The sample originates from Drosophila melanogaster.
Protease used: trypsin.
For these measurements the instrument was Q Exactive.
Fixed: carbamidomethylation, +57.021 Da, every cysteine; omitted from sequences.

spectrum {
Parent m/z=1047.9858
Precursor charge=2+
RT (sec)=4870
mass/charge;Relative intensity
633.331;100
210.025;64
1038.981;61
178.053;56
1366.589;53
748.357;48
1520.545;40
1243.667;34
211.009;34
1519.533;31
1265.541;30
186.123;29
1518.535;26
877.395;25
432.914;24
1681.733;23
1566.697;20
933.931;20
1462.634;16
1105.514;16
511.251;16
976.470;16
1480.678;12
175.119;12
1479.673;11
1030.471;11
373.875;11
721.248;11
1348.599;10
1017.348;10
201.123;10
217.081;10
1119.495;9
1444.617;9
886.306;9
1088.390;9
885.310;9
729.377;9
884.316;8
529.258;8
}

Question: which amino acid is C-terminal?
R, that is, arginine.

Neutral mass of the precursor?
The m/z less the proton mass (1.00728), all multiplied by 2, is 2093.957 Da.

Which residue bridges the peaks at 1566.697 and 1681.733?
A residue mass of 115.027, that of aspartate (D), matches the observed gap of 115.036.

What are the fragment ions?
y1 +R	175.119
y7	633.331
y8 +N[Deamidated]	748.357
y9 +E	877.395
y10 +V	976.470
y11 +E	1105.514
y12 +C	1265.541
y13 +T	1366.589
y14 +L	1479.673
y15 +S	1566.697
y16 +D	1681.733
y18++ +GK	933.931
b5	529.258
b7 +SL	729.377
b10 +TCE	1119.495
b13 +VEN[Deamidated]	1462.634
b5-H2O	511.251
b13-H2O	1444.617
a2	201.123
precursor-H2O++	1038.981
int GK	186.123
y14 isotope	1480.678

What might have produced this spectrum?
EVGKDSLTCEVEN[Deamidated]GGSLGSR
P(correct): 99%

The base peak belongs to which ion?
m/z 633.331 is y7: the last 7 residues (GGSLGSR), charge 1+.